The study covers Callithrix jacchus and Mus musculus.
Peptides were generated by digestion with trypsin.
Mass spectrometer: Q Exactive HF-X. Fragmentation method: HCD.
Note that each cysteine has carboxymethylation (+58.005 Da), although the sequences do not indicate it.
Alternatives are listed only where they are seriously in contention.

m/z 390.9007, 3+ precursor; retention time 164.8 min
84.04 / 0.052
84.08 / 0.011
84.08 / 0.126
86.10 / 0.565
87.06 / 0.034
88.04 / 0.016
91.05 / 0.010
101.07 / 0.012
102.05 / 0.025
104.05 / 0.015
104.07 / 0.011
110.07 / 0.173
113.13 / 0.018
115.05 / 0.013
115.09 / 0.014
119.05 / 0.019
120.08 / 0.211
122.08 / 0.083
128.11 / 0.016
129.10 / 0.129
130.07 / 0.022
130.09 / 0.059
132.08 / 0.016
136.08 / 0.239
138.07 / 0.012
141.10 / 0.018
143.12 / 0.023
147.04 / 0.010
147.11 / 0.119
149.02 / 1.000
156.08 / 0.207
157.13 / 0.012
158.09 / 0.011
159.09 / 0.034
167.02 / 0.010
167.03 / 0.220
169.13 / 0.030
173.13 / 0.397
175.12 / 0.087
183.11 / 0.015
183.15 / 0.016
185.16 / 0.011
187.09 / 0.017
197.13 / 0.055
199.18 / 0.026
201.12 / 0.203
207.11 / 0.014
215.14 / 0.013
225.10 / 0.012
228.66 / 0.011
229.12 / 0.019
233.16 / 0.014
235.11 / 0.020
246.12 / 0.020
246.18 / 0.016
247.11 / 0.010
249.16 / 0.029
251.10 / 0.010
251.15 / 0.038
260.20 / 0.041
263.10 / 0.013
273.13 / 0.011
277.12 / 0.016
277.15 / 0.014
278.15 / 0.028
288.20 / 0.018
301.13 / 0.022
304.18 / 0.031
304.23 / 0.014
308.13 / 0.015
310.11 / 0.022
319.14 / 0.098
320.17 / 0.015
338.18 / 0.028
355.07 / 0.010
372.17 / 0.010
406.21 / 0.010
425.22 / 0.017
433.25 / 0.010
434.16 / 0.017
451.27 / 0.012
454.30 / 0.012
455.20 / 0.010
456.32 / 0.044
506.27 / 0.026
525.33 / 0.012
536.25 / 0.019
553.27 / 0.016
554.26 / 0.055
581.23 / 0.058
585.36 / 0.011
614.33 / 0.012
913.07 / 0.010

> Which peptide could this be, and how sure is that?
LHSLYTPVIK (confidence 99%)

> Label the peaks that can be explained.
84.08 Imm-K-NH3
86.10 Imm-L/I
110.07 Imm-H
129.10 y1-H2O
130.09 y1-NH3
136.08 Imm-Y
147.11 y1
228.66 y4 2+
251.15 b2
260.20 y2
320.17 b3-H2O
338.18 b3
433.25 b4-H2O
451.27 b4
456.32 y4
614.33 b5

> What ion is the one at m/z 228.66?
The ion y4 2+ accounts for m/z 228.66: the last 4 residues (PVIK), charge 2+.

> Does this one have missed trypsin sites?
No missed cleavages.

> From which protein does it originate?
Phosphatidylinositol 3,4,5-trisphosphate-dependent Rac exchanger 1 protein (PREX1, A0A8I4A390, Callithrix jacchus), residues 519 to 528.